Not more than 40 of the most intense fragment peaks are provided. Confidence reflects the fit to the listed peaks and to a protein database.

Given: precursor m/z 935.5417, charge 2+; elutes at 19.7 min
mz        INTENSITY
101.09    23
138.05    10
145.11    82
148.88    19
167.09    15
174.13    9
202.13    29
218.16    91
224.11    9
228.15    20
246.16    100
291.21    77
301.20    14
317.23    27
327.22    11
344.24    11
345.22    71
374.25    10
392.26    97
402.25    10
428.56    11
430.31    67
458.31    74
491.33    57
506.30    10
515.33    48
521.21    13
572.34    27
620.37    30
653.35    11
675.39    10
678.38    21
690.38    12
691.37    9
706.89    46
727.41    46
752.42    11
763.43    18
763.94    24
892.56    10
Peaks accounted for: 291.21 is y1 | 392.26 is y2 | 491.33 is y3 | 620.37 is y4 | 892.56 is y5 | 572.34 is y7++ | 678.38 is y9++ | 706.89 is y10++ | 763.43 is y11++ | 246.16 is b1 | 345.22 is b2 | 458.31 is b3 | 515.33 is b4 | 727.41 is b6 | 690.38 is b10++ | 374.25 is y2-H2O | 327.22 is b2-H2O | 218.16 is a1 | 317.23 is a2 | 430.31 is a3 | 402.25 is internal K(itraq4)E | 653.35 is internal GH(cam)K(itraq4)E | 145.11 is whole tag | 763.94 is y11++ M+1
Likeliest peptide: (itraq4)-TVIGPDGH(cam)K(itraq4)EVTK(itraq4) (confidence 75%)
Observed mass: 1869.069 Da

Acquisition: Source organism: Homo sapiens. Protease: trypsin. Setup: LTQ Orbitrap, HCD.